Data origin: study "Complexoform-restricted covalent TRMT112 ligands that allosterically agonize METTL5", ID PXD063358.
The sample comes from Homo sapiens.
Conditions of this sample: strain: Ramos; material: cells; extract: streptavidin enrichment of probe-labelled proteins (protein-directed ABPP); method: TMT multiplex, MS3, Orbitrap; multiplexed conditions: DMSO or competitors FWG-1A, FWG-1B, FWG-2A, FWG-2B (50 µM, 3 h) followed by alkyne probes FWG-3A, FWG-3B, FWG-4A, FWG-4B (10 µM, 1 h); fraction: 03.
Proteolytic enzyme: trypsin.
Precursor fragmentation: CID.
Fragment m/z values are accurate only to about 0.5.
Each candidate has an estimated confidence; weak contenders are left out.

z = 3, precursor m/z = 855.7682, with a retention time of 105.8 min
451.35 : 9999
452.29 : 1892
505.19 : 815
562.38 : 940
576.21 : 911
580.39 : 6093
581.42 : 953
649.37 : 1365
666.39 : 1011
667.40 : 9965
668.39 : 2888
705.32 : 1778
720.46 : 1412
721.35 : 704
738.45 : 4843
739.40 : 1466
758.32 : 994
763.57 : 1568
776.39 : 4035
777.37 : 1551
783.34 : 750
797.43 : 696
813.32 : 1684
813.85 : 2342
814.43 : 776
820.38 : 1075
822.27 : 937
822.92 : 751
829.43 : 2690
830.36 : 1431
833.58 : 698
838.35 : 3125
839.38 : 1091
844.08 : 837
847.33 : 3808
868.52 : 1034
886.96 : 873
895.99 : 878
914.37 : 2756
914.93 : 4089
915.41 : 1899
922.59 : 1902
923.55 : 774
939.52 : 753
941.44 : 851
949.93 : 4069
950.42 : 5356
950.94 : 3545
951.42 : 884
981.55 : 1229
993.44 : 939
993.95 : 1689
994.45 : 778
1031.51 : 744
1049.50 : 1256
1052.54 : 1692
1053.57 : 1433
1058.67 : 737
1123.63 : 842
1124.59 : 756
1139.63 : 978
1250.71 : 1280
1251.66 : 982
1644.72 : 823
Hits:
1) M[Oxidation]EEVAEAAPQELDTIALASEK[TMTpro] (confidence 0.99)
Monoisotopic mass: 2564.2852 Da
Intensity explained: 62%
Bond coverage: 10 of 20
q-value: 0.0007
Protein: Pseudouridylate synthase RPUSD2 (RPUSD2, Q8IZ73)
Location: 464-484
Species: Homo sapiens
Measured neutral mass: 2564.283 Da
Residues whose order the peaks leave open: M1-V4, P9-I15, A16-L17
What each peak is:
451.35 : 9999 y1+
452.29 : 1892 y1+ M+1
505.19 : 815 b4+
562.38 : 940 y2-H2O+
576.21 : 911 b5+
580.39 : 6093 y2+
581.42 : 953 y2+ M+1
649.37 : 1365 ?
666.39 : 1011 ?
667.40 : 9965 y3+
668.39 : 2888 y3+ M+1
705.32 : 1778 b6+
720.46 : 1412 y4-H2O+
721.35 : 704 y4-H2O+ M+1
738.45 : 4843 y4+
739.40 : 1466 y4+ M+1
758.32 : 994 b7-H2O+
763.57 : 1568 ?
776.39 : 4035 b7+
777.37 : 1551 b7+ M+1
783.34 : 750 ?
797.43 : 696 ?
813.32 : 1684 ?
813.85 : 2342 ?
814.43 : 776 ?
820.38 : 1075 ?
822.27 : 937 b15++
822.92 : 751 ?
829.43 : 2690 b8-H2O+
830.36 : 1431 b8-H2O+ M+1
833.58 : 698 y5-H2O+
838.35 : 3125 ?
839.38 : 1091 ?
844.08 : 837 ?
847.33 : 3808 b8+
868.52 : 1034 ?
886.96 : 873 ?
895.99 : 878 y14++
914.37 : 2756 ?
914.93 : 4089 b17++
915.41 : 1899 ?
922.59 : 1902 y6+
923.55 : 774 y6+ M+1
939.52 : 753 ?
941.44 : 851 ?
949.93 : 4069 ?
950.42 : 5356 b18++
950.94 : 3545 ?
951.42 : 884 ?
981.55 : 1229 ?
993.44 : 939 ?
993.95 : 1689 b19++
994.45 : 778 ?
1031.51 : 744 y17++
1049.50 : 1256 ?
1052.54 : 1692 ?
1053.57 : 1433 ?
1058.67 : 737 ?
1123.63 : 842 ?
1124.59 : 756 ?
1139.63 : 978 ?
1250.71 : 1280 ?
1251.66 : 982 ?
1644.72 : 823 ?